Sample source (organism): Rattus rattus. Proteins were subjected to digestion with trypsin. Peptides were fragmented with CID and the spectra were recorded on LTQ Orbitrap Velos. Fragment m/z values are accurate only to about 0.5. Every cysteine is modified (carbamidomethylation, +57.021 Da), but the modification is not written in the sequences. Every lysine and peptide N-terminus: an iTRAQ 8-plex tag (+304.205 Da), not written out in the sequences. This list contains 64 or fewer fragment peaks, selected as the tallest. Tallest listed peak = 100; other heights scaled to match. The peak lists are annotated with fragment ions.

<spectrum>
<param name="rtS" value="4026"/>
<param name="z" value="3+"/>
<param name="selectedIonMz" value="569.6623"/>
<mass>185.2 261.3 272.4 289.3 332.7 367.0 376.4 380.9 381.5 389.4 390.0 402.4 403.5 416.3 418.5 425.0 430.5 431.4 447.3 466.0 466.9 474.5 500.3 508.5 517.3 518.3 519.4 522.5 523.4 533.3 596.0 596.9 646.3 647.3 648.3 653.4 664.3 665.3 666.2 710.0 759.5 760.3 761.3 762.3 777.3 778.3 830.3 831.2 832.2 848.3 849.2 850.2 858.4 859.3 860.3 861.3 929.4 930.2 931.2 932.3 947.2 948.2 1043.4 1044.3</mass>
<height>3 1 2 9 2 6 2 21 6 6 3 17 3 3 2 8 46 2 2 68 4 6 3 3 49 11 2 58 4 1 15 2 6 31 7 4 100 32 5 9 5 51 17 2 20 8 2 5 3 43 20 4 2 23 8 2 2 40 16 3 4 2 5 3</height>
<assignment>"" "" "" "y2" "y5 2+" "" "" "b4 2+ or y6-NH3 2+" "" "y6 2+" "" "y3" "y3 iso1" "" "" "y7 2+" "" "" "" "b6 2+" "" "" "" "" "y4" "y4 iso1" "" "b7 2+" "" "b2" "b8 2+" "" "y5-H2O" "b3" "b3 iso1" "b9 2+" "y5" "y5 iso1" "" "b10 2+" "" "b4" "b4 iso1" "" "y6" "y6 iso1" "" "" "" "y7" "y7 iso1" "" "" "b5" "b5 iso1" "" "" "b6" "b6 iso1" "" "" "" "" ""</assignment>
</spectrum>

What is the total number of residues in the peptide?
Residue count: 12.

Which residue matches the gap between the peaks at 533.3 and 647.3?
The spacing comes out at 114.0. That corresponds to asparagine (N), residue mass 114.0.

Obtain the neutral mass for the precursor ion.
First m/z − 1.00728, then × 3: 1705.965 Da.

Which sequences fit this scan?
- LDNLVAIFDINR (confidence 99%)